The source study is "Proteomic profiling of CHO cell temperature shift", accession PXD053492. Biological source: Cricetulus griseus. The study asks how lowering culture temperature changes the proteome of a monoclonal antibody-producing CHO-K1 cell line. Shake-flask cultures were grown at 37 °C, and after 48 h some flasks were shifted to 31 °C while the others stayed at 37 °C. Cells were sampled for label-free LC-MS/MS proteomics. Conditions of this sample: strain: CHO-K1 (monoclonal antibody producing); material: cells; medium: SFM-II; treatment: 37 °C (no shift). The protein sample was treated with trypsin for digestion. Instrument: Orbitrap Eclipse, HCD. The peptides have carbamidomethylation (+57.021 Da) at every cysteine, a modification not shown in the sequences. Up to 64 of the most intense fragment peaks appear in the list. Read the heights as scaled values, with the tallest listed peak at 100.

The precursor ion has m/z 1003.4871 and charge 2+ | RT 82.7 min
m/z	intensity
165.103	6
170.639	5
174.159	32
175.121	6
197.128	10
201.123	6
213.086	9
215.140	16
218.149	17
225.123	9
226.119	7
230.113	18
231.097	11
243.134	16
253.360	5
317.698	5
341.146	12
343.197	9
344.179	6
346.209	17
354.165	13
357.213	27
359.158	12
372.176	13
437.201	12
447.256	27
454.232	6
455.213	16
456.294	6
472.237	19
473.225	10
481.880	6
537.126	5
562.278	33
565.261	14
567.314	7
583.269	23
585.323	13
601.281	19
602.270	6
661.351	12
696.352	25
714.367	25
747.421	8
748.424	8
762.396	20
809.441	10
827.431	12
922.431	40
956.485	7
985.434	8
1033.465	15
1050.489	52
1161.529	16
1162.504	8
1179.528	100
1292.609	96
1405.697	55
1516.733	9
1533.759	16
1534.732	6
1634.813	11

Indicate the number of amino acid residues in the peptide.
18 amino acid residues.

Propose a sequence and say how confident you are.
1. ELETQLLEQCTVDTGAAK | 99%

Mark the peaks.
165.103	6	none
170.639	5	none
174.159	32	none
175.121	6	none
197.128	10	none
201.123	6	y2-NH3+
213.086	9	ET-H2O internal
215.140	16	a2+
218.149	17	y2+
225.123	9	b2-H2O+
226.119	7	none
230.113	18	TQ internal
231.097	11	ET internal
243.134	16	b2+
253.360	5	none
317.698	5	none
341.146	12	ETQ-H2O internal
343.197	9	TQL internal
344.179	6	a3+
346.209	17	y4+
354.165	13	b3-H2O+
357.213	27	none
359.158	12	ETQ internal
372.176	13	b3+
437.201	12	none
447.256	27	y5+
454.232	6	none
455.213	16	b4-H2O+
456.294	6	none
472.237	19	LETQ internal
473.225	10	b4+
481.880	6	none
537.126	5	none
562.278	33	y6+
565.261	14	none
567.314	7	none
583.269	23	b5-H2O+
585.323	13	none
601.281	19	b5+
602.270	6	none
661.351	12	y7+
696.352	25	b6-H2O+
714.367	25	b6+
747.421	8	none
748.424	8	none
762.396	20	y8+
809.441	10	b7-H2O+
827.431	12	none
922.431	40	y9+
956.485	7	b8+
985.434	8	none
1033.465	15	y10-NH3+
1050.489	52	y10+
1161.529	16	y11-H2O+
1162.504	8	y11-NH3+
1179.528	100	y11+
1292.609	96	y12+
1405.697	55	y13+
1516.733	9	y14-NH3+
1533.759	16	y14+
1534.732	6	none
1634.813	11	y15+

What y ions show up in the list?
y2, y4, y5, y6, y7, y8, y9, y10, y11, y12, y13, y14 and y15.

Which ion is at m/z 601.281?
The signal at m/z 601.281 corresponds to b5+, namely the first 5 residues (ELETQ), charge 1+.